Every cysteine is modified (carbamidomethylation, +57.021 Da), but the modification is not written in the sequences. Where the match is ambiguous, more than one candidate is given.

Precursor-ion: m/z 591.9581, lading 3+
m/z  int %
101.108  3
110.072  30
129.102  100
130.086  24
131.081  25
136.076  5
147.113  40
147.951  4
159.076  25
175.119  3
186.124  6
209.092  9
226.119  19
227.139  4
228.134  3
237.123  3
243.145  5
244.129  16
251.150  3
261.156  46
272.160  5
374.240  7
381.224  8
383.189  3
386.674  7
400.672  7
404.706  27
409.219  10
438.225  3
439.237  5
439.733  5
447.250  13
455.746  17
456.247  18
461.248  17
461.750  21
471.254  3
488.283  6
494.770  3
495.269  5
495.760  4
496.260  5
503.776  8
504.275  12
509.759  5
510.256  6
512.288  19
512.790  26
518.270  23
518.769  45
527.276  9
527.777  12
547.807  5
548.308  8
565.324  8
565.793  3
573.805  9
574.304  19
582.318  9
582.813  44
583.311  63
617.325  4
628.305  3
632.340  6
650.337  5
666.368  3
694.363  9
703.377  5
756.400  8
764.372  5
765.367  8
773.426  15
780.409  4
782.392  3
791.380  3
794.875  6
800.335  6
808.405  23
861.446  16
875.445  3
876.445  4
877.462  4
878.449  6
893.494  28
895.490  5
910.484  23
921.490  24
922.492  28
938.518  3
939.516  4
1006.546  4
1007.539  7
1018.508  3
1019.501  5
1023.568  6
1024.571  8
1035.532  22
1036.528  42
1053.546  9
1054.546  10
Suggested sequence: GKCTTDHISAAGPW(diox)LK (very low, 35%)
Precursor neutral mass: 1772.852 Da
Assignments: [(147.113, "y1"), (632.340, "y5"), (703.377, "y6"), (861.446, "y8"), (794.875, "y14++"), (186.124, "b2"), (800.335, "b7"), (400.672, "b7++"), (129.102, "y1-H2O"), (130.086, "y1-NH3"), (101.108, "imm(K)"), (110.072, "imm(H)")]

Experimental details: Material from Homo sapiens was analysed. Sample conditions: material: right atrium biopsy; clinical group: mitral valve regurgitation; fraction: 10. Digestion was done with trypsin. Spectra from Q Exactive, fragmentation method HCD.